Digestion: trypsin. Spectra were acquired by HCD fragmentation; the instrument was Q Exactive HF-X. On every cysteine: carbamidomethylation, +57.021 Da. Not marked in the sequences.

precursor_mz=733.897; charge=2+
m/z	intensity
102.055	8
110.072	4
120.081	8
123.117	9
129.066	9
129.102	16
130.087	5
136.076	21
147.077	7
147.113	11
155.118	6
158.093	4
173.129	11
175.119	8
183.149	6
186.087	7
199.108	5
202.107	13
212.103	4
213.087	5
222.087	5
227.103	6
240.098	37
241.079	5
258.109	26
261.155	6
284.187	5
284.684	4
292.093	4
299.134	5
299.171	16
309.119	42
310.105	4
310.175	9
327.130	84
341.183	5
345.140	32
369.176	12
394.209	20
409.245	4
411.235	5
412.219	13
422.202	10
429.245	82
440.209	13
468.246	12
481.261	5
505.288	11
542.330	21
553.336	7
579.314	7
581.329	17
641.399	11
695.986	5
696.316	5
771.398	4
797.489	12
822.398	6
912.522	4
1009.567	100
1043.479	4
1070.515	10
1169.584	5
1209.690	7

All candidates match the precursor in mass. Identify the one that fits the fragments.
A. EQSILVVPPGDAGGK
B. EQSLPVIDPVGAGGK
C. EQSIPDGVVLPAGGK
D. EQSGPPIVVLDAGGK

Answer: C
Counting the matched b and y ions gives 7 for A, 8 for B, 12 for C and 5 for D.

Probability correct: 99%
Explained peaks: a1 102.055; internal AG 129.066; y1-H2O 129.102; y1-NH3 130.087; y1 147.113; internal AGG 186.087; internal PD 213.087; b2-H2O 240.098; b2-NH3 241.079; b2 258.109; y3 261.155; b3-H2O 327.130; b3 345.140; internal PDGV 369.176; y5-NH3 412.219; y5 429.245; b4-H2O 440.209; internal PDGVV 468.246; y11^2 505.288; y6 542.330; internal PDGVVL 581.329; y7 641.399; y9 797.489; y10 912.522; y11 1009.567; y13 1209.690